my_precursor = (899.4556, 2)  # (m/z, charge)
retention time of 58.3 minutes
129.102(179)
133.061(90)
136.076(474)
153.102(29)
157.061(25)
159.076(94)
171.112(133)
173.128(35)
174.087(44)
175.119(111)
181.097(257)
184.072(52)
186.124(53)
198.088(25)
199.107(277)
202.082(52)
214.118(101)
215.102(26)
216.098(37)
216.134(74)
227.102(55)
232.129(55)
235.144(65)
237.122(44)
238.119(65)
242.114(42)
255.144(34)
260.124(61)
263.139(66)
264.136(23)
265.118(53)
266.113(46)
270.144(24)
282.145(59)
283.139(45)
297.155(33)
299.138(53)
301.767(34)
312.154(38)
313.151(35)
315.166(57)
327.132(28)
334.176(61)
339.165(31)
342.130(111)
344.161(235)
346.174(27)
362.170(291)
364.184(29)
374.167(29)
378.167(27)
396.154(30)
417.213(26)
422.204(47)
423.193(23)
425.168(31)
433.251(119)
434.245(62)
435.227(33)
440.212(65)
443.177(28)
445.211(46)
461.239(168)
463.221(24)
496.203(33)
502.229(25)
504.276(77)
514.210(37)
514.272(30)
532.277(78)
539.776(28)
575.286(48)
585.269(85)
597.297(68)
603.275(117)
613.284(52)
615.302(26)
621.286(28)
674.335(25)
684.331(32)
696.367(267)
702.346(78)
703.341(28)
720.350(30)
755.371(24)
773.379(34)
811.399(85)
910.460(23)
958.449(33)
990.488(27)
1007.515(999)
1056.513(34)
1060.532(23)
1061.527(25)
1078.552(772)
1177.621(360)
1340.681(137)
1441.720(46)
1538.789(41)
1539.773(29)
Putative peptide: TGTPTYVAPVDVYSTAR
Estimated confidence: near certain
Alternatives: none
Error: +1.2 ppm; Share of listed intensity explained: 70%; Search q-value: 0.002; Peptide ends: one end was not made by the enzyme; Stretches of unproven order: T1-G2, Y13-A16
Ion assignments: 136.076 (imm(Y)); 159.076 (b_2); 171.112 (VA internal); 175.119 (y_1); 181.097 (TP-H2O internal); 199.107 (TP internal); 215.102 (VD internal); 232.129 (a_3); 235.144 (YV-CO internal); 237.122 (TY-CO internal); 242.114 (b_3-H2O); 260.124 (b_3); 263.139 (YV internal); 265.118 (TY internal); 312.154 (PVD internal); 334.176 (YVA internal); 339.165 (b_4-H2O); 344.161 (PTY-H2O internal); 346.174 (TYV-H2O internal); 362.170 (PTY internal); 364.184 (TYV internal); 378.167 (DVY internal); 417.213 (y_4-NH3); 440.212 (b_5-H2O); 461.239 (PTYV internal); 463.221 (TPTY internal); 532.277 (PTYVA internal); 539.776 (y_10 2+); 597.297 (y_5); 603.275 (b_6-H2O); 621.286 (b_6); 696.367 (y_6); 702.346 (b_7-H2O); 720.350 (b_7); 773.379 (b_8-H2O); 811.399 (y_7); 910.460 (y_8); 990.488 (y_9-NH3); 1007.515 (y_9); 1060.532 (y_10-H2O); 1061.527 (y_10-NH3); 1078.552 (y_10); 1177.621 (y_11); 1340.681 (y_12); 1441.720 (y_13); 1538.789 (y_14)

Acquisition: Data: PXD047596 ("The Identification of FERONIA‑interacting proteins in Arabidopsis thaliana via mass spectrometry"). The sample under study is from Arabidopsis thaliana. For digestion, trypsin was used. The spectra come from Q Exactive HF-X, and fragmentation was by HCD.